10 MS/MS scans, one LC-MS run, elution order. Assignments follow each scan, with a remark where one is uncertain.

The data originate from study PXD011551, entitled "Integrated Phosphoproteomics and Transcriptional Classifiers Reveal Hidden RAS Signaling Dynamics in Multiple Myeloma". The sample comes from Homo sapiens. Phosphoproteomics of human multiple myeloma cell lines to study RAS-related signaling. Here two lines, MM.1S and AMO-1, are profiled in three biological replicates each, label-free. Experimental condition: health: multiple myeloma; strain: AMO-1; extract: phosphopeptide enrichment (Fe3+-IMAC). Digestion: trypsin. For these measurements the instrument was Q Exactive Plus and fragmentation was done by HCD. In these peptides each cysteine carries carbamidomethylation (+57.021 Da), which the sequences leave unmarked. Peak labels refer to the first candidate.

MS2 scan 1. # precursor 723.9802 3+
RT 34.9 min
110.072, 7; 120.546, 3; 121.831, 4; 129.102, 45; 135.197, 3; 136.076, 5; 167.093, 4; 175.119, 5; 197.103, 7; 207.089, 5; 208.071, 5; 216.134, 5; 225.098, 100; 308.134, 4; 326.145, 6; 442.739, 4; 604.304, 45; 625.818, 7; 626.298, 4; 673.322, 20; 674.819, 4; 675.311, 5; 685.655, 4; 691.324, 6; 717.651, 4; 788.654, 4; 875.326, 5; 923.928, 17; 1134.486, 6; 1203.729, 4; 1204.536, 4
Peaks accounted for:
* 225.098 = b2
* 604.304 = y6
* 673.322 = y7-98
* 923.928 = y17-98^2+
* 110.072 = imm. H
* 197.103 = a2
* 326.145 = b3
* 175.119 = y1
* 136.076 = imm. Y
* 308.134 = b3-18
Assignment: SHTSSNYDSYKKS(+79.97)PGSTSR picked at isotope +1 [moderate] / SHTS(+79.97)SNYDSYKKSPGSTSR picked at isotope +1 [very low] / SHTSSNYDS(+79.97)YKKSPGSTSR picked at isotope +1 [very low] / SHTSS(+79.97)NYDSYKKSPGSTSR picked at isotope +1 [very low]

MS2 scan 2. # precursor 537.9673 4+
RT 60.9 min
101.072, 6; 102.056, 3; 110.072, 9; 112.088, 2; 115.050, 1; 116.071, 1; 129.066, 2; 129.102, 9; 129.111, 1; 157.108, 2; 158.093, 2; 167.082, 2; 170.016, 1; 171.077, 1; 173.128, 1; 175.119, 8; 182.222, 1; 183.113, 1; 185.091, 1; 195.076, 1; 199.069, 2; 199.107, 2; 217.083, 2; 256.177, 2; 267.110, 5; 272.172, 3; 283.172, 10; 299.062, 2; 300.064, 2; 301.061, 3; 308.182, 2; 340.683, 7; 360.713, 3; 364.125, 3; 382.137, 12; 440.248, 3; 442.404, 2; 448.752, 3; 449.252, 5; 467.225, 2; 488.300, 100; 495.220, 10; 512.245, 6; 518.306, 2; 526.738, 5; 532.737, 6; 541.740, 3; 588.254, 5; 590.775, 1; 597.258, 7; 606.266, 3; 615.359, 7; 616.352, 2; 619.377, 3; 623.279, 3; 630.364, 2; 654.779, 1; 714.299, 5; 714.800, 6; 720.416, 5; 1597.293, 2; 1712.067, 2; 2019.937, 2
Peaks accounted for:
* 382.137 = b3
* 283.172 = y4^2+
* 495.220 = b4
* 110.072 = imm. H
* 175.119 = y1
* 340.683 = y5^2+
* 714.800 = y12-98^2+ isotope
* 101.072 = imm. Q
* 714.299 = y12-98^2+
* 267.110 = b2
* 102.056 = imm. E
* 272.172 = y2
* 606.266 = y10-98^2+
* 541.740 = y9-98^2+
* 623.279 = b5
* 364.125 = b3-18
* 158.093 = y1-17
* 467.225 = a4
* 112.088 = imm. R-17
* 157.108 = y1-18
Assignment: HEDLQTDES(+79.97)SMDDRHPR picked at isotope +1 [low] / HEDLQTDESS(+79.97)MDDRHPR picked at isotope +1 [low]

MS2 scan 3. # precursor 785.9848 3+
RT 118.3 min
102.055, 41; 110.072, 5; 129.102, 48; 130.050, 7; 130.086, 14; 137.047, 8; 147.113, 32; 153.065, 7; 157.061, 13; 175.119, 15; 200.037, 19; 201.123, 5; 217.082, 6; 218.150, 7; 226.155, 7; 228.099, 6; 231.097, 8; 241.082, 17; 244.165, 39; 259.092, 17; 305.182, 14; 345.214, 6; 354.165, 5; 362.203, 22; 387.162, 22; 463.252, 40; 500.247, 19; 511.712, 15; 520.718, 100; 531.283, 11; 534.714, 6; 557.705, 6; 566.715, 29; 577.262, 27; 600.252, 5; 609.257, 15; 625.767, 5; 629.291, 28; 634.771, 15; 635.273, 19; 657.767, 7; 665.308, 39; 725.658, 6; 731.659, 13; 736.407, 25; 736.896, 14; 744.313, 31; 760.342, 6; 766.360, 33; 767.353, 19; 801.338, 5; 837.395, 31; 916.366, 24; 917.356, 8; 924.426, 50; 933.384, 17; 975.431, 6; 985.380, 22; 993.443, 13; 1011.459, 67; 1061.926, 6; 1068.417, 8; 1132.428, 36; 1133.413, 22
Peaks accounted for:
* 1011.459 = y11
* 924.426 = y10
* 129.102 = y1-18
* 102.055 = imm. E
* 463.252 = y5
* 665.308 = y7
* 1132.428 = b10-98
* 766.360 = y8
* 147.113 = y1
* 744.313 = b6
* 837.395 = y9
* 566.715 = b10-98^2+
* 629.291 = b5
* 916.366 = b8
* 985.380 = b9-98
* 387.162 = b3
* 362.203 = y4
* 500.247 = b4
* 305.182 = y3
* 130.086 = y1-17
* 993.443 = y11-18
* 218.150 = y2
* 217.082 = int. DT
* 801.338 = b7
* 201.123 = y2-17
Assignment: RDDIEDGDS(+79.97)M(+15.99)ISSATSDTGSAK picked at isotope +2 [very high]
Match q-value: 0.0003

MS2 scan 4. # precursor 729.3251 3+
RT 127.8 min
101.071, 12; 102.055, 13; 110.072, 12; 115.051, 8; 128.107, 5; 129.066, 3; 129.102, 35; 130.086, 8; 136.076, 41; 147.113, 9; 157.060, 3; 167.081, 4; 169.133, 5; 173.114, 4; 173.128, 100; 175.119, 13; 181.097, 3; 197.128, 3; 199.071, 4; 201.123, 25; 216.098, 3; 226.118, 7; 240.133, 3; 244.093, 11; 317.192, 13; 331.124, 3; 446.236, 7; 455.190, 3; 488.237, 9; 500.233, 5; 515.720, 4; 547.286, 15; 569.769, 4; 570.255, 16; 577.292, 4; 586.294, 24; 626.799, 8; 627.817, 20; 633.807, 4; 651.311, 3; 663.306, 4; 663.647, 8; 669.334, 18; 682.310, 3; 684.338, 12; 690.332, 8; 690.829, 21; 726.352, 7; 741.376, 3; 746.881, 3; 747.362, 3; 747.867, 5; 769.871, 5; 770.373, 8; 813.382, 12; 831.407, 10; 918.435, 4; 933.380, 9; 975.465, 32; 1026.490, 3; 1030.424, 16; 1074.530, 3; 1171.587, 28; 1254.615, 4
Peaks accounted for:
* 173.128 = a2
* 975.465 = y9
* 1171.587 = y11
* 201.123 = b2
* 586.294 = y11^2+
* 627.817 = y12-98^2+
* 547.286 = y5
* 317.192 = y3
* 102.055 = imm. E
* 175.119 = y1
* 110.072 = imm. H
* 684.338 = y6
* 244.093 = int. GGE
* 831.407 = y7
* 488.237 = y9^2+
* 115.051 = int. GG
* 446.236 = y4
* 169.133 = int. PV-28
* 577.292 = y11-18^2+
* 1254.615 = y12-98
* 918.435 = y8
* 197.128 = int. PV
* 240.133 = b3-18
* 1074.530 = y10
* 331.124 = int. GGES
* 216.098 = int. GGT
Assignment: SLGGESSGGTT(+79.97)PVGSFHTEAAR picked at isotope +1 [high] / SLGGES(+79.97)SGGTTPVGSFHTEAAR picked at isotope +1 [very low]
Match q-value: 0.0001

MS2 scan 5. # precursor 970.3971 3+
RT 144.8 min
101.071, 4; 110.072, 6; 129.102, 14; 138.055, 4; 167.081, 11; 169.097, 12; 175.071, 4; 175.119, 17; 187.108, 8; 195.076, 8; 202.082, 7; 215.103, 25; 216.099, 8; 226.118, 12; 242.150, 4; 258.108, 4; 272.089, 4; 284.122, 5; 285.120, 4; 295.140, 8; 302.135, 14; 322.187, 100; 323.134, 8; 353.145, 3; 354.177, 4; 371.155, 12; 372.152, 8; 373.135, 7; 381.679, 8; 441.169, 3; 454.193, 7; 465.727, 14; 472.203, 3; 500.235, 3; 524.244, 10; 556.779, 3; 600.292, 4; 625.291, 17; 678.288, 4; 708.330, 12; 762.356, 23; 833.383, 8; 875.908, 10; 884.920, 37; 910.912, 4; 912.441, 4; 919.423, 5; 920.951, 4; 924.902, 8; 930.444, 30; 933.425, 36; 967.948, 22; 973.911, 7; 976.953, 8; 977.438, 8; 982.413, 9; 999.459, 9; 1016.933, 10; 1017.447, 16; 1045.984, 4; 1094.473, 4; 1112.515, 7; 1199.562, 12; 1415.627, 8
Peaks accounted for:
* 322.187 = y2
* 884.920 = y16-98^2+
* 930.444 = y8
* 215.103 = b2
* 762.356 = y6
* 625.291 = y5
* 175.119 = y1
* 1017.447 = y18-17^2+
* 302.135 = b3
* 465.727 = y8^2+
* 169.097 = int. PA
* 371.155 = b4-18
* 226.118 = int. PQ
* 708.330 = y13-98^2+
* 1199.562 = y11-98
* 1016.933 = y18-18^2+
* 524.244 = y4
* 999.459 = y9-98
* 216.099 = int. TN
* 833.383 = y7
* 976.953 = y18-98^2+
* 187.108 = a2
* 381.679 = y6^2+
* 977.438 = y17^2+
* 924.902 = y16-18^2+
* 202.082 = int. NS
* 110.072 = imm. H
* 284.122 = b3-18
* 912.441 = y8-18
* 354.177 = int. PQQ
* 600.292 = y11-98^2+
* 101.071 = imm. Q
* 175.071 = int. SS
* 472.203 = b5-18
* 556.779 = y10-98^2+
* 500.235 = y9-98^2+
Assignment: VDSSTNSS(+79.97)PSPQQSESLS(+79.97)PAHTSDFR picked at isotope +1 [low] / VDSSTNS(+79.97)SPSPQQSESLS(+79.97)PAHTSDFR picked at isotope +1 [very low] / VDSSTNSSPS(+79.97)PQQSESLS(+79.97)PAHTSDFR picked at isotope +1 [very low]

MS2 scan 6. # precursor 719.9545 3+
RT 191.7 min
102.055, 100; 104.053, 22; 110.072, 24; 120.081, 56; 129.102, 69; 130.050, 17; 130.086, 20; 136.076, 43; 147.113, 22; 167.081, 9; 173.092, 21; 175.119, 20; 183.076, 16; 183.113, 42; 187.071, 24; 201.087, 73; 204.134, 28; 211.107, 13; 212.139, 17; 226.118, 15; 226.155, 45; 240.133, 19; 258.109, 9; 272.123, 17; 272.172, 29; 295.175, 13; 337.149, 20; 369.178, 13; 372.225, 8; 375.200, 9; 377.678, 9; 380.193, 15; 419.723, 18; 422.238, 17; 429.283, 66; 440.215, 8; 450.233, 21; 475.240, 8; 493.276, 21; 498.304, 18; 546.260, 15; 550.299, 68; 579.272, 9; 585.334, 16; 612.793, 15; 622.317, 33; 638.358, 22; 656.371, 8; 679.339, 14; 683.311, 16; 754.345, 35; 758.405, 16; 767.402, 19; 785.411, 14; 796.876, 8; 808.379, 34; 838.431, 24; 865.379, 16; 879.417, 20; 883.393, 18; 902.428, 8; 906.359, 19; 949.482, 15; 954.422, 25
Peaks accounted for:
* 102.055 = imm. E
* 129.102 = y1-18
* 429.283 = y4
* 754.345 = y7
* 204.134 = y2
* 954.422 = y9
* 147.113 = y1
* 130.086 = y1-17
* 906.359 = b9-98
* 498.304 = y5-98
* 883.393 = y8
* 272.123 = int. AEA
* 865.379 = y8-18
* 585.334 = y6-98
* 683.311 = y6
* 785.411 = y8-98
* 258.109 = int. GEA
* 377.678 = y7^2+
* 656.371 = y7-98
Assignment: AS(+79.97)LGS(+79.97)LEGEAEAEASS(+79.97)PKGK [high]

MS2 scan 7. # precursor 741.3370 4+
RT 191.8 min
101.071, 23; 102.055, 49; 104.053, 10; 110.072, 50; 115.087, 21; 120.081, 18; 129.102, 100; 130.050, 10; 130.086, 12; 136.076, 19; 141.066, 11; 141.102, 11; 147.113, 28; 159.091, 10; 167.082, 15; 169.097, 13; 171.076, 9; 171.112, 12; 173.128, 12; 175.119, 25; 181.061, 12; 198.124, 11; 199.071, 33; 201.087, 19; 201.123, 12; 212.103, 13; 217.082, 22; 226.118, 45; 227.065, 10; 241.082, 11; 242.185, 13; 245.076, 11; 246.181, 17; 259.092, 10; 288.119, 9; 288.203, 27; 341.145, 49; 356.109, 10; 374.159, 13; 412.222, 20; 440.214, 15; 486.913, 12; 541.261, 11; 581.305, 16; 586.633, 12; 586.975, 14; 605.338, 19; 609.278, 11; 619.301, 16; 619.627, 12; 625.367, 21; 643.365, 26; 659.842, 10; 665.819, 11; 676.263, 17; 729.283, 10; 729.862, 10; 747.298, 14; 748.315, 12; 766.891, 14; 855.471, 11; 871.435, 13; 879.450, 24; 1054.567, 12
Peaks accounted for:
* 110.072 = imm. H
* 341.145 = int. PQD
* 102.055 = imm. E
* 288.203 = y2
* 175.119 = y1
* 879.450 = y15-98^2+
* 101.071 = a1
* 136.076 = imm. Y
* 605.338 = y5-98
* 120.081 = imm. F
* 676.263 = b6
* 619.301 = y15^3+
* 440.214 = int. PQDV
* 747.298 = b7
* 766.891 = y13-98^2+
* 541.261 = y8^2+
* 104.053 = imm. M
* 659.842 = y11-98^2+
* 729.283 = b7-18
* 288.119 = int. ASE
Assignment: QMDTEAAASEAPQDVTYAQLHS(+79.97)FTLR picked at isotope +2 [low] / QMDTEAAASEAPQDVTYAQLHSFT(+79.97)LR picked at isotope +2 [low]

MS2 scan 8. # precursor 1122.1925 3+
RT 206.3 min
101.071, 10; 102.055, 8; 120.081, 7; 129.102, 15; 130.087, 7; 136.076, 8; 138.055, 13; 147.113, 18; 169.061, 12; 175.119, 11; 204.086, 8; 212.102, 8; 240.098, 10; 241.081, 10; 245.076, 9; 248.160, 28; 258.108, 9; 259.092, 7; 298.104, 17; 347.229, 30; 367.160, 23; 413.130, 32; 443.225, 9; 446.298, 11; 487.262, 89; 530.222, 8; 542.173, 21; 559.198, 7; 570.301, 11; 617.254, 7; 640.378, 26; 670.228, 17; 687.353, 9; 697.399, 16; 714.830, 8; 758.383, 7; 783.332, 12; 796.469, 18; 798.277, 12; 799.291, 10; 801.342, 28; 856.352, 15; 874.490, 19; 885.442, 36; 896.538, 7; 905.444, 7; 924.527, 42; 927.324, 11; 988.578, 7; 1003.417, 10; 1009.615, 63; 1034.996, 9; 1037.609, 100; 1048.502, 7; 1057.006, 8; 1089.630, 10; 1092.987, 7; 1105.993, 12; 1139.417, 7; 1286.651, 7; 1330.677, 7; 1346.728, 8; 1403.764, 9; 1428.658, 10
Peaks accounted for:
* 1037.609 = b10
* 487.262 = y5
* 1009.615 = a10
* 924.527 = b9
* 640.378 = b6
* 367.160 = int. PPGD
* 796.469 = b8
* 697.399 = b7
* 856.352 = y8
* 570.301 = y6-98
* 175.119 = y1
* 1428.658 = y14
* 101.071 = imm. Q
* 1003.417 = y9
* 1403.764 = b14
* 136.076 = imm. Y
* 212.102 = int. PGG
* 530.222 = int. PPGDY
* 714.830 = y14^2+
* 905.444 = y9-98
* 1330.677 = y14-98
* 617.254 = int. PPGDYS
* 120.081 = imm. F
* 758.383 = y8-98
Assignment: RVVLGDGVQLPPGDYSTT(+79.97)PGGTLFSTT(+79.97)PGGTR picked at isotope +1 [low] / RVVLGDGVQLPPGDYS(+79.97)TTPGGTLFSTT(+79.97)PGGTR picked at isotope +1 [very low] / RVVLGDGVQLPPGDY(+79.97)STTPGGTLFSTT(+79.97)PGGTR picked at isotope +1 [very low] / RVVLGDGVQLPPGDYST(+79.97)TPGGTLFSTT(+79.97)PGGTR picked at isotope +1 [very low]

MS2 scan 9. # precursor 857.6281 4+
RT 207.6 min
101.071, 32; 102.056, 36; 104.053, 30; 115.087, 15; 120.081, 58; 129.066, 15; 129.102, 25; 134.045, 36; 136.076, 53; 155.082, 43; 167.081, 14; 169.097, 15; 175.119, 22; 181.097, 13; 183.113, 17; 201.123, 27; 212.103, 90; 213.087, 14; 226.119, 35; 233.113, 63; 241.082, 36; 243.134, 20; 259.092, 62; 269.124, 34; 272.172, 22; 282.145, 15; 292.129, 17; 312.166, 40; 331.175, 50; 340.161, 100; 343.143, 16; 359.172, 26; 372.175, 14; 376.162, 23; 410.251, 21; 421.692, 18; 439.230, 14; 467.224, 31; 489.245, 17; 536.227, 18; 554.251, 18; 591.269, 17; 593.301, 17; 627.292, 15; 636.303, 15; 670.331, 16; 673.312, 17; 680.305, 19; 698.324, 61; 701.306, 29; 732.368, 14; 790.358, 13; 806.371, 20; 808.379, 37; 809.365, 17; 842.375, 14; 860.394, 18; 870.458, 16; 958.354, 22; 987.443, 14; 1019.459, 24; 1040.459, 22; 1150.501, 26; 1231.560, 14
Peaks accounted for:
* 233.113 = y2
* 120.081 = imm. F
* 136.076 = imm. Y
* 134.045 = y1
* 102.056 = imm. E
* 101.071 = imm. Q
* 104.053 = imm. M
* 1150.501 = b12
* 1019.459 = b11
* 790.358 = b8-18
Assignment: LYQSAGGMPGGMPGGFPGGGAPPSGGASSGPT(+79.97)IEEVD picked at isotope +1 [very low] / LYQSAGGMPGGMPGGFPGGGAPPSGGASS(+79.97)GPTIEEVD picked at isotope +1 [very low] / LYQSAGGMPGGMPGGFPGGGAPPSGGAS(+79.97)SGPTIEEVD picked at isotope +1 [very low]

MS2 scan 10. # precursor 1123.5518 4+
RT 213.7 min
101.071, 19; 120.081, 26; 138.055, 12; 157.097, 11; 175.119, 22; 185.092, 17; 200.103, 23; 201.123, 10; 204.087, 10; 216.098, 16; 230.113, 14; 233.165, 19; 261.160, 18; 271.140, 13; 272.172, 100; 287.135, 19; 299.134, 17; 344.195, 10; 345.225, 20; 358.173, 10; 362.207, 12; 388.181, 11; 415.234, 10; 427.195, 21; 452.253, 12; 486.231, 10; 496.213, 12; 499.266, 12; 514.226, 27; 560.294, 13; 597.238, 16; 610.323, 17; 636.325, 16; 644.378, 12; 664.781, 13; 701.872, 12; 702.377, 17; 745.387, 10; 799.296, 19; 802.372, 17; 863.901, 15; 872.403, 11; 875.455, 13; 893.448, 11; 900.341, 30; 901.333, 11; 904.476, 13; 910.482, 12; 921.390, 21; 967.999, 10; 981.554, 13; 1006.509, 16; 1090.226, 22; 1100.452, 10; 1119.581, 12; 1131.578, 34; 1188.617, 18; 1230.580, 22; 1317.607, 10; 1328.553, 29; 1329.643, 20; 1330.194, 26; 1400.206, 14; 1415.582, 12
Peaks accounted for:
* 120.081 = imm. F
* 175.119 = y1
* 101.071 = imm. Q
* 233.165 = a2
* 261.160 = b2
* 362.207 = b3
* 1119.581 = b11
* 415.234 = b4-18
* 745.387 = b8
* 344.195 = b3-18
Assignment: FLTAGPSAFNITSLISQAAQLS(+79.97)TQDIPLHEGIQM(+15.99)ERDTHR picked at isotope +1 [very low] / FLTAGPSAFNITS(+79.97)LISQAAQLSTQDIPLHEGIQM(+15.99)ERDTHR picked at isotope +1 [very low] / FLTAGPSAFNITSLIS(+79.97)QAAQLSTQDIPLHEGIQM(+15.99)ERDTHR picked at isotope +1 [very low] / FLTAGPSAFNITSLISQAAQLST(+79.97)QDIPLHEGIQM(+15.99)ERDTHR picked at isotope +1 [very low]